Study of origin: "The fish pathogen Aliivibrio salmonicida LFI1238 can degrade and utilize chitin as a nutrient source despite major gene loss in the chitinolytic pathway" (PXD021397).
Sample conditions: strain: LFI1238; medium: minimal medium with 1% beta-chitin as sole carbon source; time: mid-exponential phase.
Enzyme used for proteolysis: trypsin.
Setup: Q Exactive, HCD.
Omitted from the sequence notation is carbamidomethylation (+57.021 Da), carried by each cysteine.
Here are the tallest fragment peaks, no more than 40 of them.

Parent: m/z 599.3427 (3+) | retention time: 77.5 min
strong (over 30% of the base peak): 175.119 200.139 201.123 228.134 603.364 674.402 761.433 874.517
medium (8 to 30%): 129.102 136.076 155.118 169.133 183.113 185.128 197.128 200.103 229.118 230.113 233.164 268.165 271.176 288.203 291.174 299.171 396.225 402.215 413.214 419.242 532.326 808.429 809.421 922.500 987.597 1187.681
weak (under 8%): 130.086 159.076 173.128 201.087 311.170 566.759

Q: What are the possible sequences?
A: {"NIANPVAQ[+0.9840]ILSAALMLR": "highly likely"}

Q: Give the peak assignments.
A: {"y1": 175.119, "y2": 288.203, "y3": 419.242, "y4": 532.326, "y5": 603.364, "y6": 674.402, "y7": 761.433, "y8": 874.517, "y9": 987.597, "y11": 1187.681, "b2": 228.134, "b3": 299.171, "b4": 413.214, "b8": 809.421, "b9": 922.500, "y3-NH3": 402.215, "a2": 200.139, "a3": 271.176, "int SA": 159.076, "int PV-CO": 169.133, "int LS-CO": 173.128, "int LS-H2O": 183.113, "int IA": 185.128, "int PV": 197.128, "int AQ[+0.9840]": 201.087, "int LS": 201.123, "int SAA": 230.113, "int PVA": 268.165, "int NPV": 311.170, "int IANP": 396.225}

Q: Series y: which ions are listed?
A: y1, y2, y3, y4, y5, y6, y7, y8, y9 and y11.

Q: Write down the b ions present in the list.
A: b2, b3, b4, b8 and b9.

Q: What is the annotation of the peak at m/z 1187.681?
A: m/z 1187.681 corresponds to y11, i.e. the last 11 residues (AQILSAALMLR), charge 1+.

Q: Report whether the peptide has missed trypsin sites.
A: Zero.